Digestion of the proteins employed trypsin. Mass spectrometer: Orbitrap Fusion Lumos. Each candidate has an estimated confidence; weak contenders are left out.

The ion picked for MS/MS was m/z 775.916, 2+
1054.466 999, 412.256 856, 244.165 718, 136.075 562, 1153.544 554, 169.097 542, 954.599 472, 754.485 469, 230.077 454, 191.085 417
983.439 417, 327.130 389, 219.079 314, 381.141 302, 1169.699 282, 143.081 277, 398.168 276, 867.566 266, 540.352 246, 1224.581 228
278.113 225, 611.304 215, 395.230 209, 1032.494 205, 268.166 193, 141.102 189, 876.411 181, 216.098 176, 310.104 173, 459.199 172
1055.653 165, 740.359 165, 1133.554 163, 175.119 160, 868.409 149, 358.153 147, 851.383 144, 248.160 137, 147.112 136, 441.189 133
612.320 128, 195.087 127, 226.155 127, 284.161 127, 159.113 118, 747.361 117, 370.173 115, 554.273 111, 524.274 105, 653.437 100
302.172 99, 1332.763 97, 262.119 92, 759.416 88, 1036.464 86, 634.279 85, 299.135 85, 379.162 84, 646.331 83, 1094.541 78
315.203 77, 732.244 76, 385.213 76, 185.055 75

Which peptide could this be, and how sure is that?
SMYNTSITLKPAPK, very high

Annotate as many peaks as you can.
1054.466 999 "unassigned", 412.256 856 "y4", 244.165 718 "y2", 136.075 562 "imm. Y", 1153.544 554 "unassigned", 169.097 542 "unassigned", 954.599 472 "y9", 754.485 469 "y7", 230.077 454 "unassigned", 191.085 417 "a2"
983.439 417 "unassigned", 327.130 389 "unassigned", 219.079 314 "b2", 381.141 302 "unassigned", 1169.699 282 "y11", 143.081 277 "unassigned", 398.168 276 "unassigned", 867.566 266 "y8", 540.352 246 "y5", 1224.581 228 "unassigned"
278.113 225 "unassigned", 611.304 215 "unassigned", 395.230 209 "y4-17", 1032.494 205 "unassigned", 268.166 193 "unassigned", 141.102 189 "unassigned", 876.411 181 "unassigned", 216.098 176 "unassigned", 310.104 173 "unassigned", 459.199 172 "unassigned"
1055.653 165 "y10", 740.359 165 "unassigned", 1133.554 163 "unassigned", 175.119 160 "unassigned", 868.409 149 "unassigned", 358.153 147 "unassigned", 851.383 144 "unassigned", 248.160 137 "unassigned", 147.112 136 "y1", 441.189 133 "unassigned"
612.320 128 "unassigned", 195.087 127 "unassigned", 226.155 127 "y2-18", 284.161 127 "int. TSI-18", 159.113 118 "unassigned", 747.361 117 "unassigned", 370.173 115 "unassigned", 554.273 111 "unassigned", 524.274 105 "unassigned", 653.437 100 "y6"
302.172 99 "int. TSI", 1332.763 97 "y12", 262.119 92 "unassigned", 759.416 88 "unassigned", 1036.464 86 "unassigned", 634.279 85 "unassigned", 299.135 85 "unassigned", 379.162 84 "int. YNT", 646.331 83 "unassigned", 1094.541 78 "unassigned"
315.203 77 "y3", 732.244 76 "unassigned", 385.213 76 "unassigned", 185.055 75 "unassigned"